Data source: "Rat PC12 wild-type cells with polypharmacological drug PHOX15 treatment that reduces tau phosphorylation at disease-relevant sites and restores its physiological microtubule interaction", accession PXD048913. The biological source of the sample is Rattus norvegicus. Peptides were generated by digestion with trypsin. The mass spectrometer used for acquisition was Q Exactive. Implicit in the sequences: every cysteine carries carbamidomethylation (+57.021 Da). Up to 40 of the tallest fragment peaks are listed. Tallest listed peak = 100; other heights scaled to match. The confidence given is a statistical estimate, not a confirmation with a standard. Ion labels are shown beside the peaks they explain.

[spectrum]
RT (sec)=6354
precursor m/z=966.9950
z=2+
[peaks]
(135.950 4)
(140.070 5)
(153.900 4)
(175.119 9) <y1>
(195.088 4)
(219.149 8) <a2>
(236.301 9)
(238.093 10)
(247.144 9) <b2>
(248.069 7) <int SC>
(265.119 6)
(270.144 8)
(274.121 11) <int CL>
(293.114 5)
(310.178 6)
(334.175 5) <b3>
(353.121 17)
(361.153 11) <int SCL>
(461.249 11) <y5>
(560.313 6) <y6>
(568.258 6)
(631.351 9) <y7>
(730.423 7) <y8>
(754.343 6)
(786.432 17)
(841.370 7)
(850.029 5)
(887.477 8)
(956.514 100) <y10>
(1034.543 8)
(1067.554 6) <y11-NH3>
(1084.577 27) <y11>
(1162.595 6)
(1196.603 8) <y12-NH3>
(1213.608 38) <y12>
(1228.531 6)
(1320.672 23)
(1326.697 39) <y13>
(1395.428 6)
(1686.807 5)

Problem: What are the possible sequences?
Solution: FVSCLLEQPEVAVTGAGR
Certainty: 99%

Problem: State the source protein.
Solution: Rab3 GTPase-activating protein catalytic subunit (Fragments) (Rab3gap1, P69735), residues 664 to 681; number of other genes with the same peptide: 1.